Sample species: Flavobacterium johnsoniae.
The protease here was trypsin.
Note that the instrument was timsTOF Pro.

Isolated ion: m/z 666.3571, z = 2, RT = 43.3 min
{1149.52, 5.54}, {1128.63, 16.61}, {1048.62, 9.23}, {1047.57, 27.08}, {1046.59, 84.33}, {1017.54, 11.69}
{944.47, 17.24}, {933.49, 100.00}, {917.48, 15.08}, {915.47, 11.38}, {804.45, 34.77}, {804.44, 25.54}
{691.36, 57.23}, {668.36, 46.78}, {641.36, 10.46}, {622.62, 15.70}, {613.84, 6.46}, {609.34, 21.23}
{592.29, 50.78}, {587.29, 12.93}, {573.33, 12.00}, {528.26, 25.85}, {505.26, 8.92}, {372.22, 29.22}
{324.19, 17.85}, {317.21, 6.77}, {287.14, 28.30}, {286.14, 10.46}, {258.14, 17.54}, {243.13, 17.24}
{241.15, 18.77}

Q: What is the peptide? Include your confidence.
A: DAVIEIVSDDKK (0.99)

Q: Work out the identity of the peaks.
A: 933.49: y8, 1046.59: y9, 691.36: y6, 592.29: y5, 804.45: y7, 372.22: y3-H2O, 528.26: b5, 258.14: a3, 1128.63: y10-NH3, 573.33: y10 2+, 915.47: y8-H2O, 286.14: b3, 641.36: b6, 505.26: y4

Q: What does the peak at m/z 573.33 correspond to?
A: That's y10 2+ at m/z 573.33, in other words the last 10 residues (VIEIVSDDKK), charge 2+.